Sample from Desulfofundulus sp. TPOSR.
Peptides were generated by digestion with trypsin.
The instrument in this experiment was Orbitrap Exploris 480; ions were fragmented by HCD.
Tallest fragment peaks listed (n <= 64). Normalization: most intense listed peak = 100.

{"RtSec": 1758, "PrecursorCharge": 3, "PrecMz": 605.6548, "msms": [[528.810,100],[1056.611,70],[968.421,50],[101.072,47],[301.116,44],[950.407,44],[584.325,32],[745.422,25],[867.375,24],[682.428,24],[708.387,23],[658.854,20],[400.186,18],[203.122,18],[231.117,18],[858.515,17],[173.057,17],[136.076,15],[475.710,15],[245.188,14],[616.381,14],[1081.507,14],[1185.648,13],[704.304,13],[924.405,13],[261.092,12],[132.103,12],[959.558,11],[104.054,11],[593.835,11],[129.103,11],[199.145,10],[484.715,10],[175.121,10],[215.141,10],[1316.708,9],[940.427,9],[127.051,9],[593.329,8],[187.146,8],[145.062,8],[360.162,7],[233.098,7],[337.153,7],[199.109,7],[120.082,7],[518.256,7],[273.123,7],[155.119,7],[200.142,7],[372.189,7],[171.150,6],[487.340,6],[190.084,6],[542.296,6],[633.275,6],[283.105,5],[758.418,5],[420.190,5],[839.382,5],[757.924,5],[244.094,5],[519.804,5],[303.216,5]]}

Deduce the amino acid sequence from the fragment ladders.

Neutral precursor mass: 1813.943 Da, from m/z 605.6548 at charge 3+.

Reading from the C-terminal end, the y series starts at water plus a proton (19.018):
y1 175.121: +156.103 = R
y2 303.216: +128.095 = K
y4 487.340: +184.124 = possibly A + L/I
y5 616.381: +129.041 = E
y6 745.422: +129.041 = E
y7 858.515: +113.093 = L/I
y8 959.558: +101.043 = T
y9 1056.611: +97.053 = P
y10 1185.648: +129.037 = E
y11 1316.708: +131.060 = M
Between the last y ion and the whole peptide (MH+): 498.24 = an unassigned stretch

b series, read from the N-terminus, starting from a proton (1.007):
b2 173.057: +172.050 = possibly D + G
b3 301.116: +128.059 = Q
b4 400.186: +99.070 = V

From b 400.186, y 1316.708 and the neutral mass: 99.06 = V

Putting the steps together: [172.050 Da]QVVMEPTLEE[184.124 Da]KR. This is not a full sequence. I and L are not distinguished.

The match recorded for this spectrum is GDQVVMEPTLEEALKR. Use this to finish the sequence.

172.050 = GD (calculated 172.048)
184.124 = AL (calculated 184.121)
The peptide's calculated mass is 1813.924 Da.

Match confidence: firm
Interpreted peaks:
- 101.072: Q immonium
- 104.054: M immonium
- 145.062: a2
- 171.150: VV-28 internal
- 173.057: b2
- 175.121: y1
- 187.146: TL-28 internal
- 199.109: PT internal
- 199.145: VV internal
- 200.142: y3-17(2+)
- 203.122: VM-28 internal
- 215.141: TL internal
- 231.117: VM internal
- 233.098: ME-28 internal
- 244.094: DQ internal
- 261.092: ME internal
- 273.123: a3
- 283.105: b3-18
- 301.116: b3
- 303.216: y2
- 360.162: VME internal
- 372.189: a4
- 400.186: b4
- 487.340: y4
- 519.804: y9-18(2+)
- 528.810: y9(2+)
- 584.325: y10-18(2+)
- 593.329: y10(2+)
- 593.835: y10(2+)+i
- 616.381: y5
- 658.854: y11(2+)
- 708.387: y12(2+)
- 745.422: y6
- 757.924: y13(2+)
- 858.515: y7
- 940.427: b9-17
- 959.558: y8
- 1056.611: y9
- 1185.648: y10
- 1316.708: y11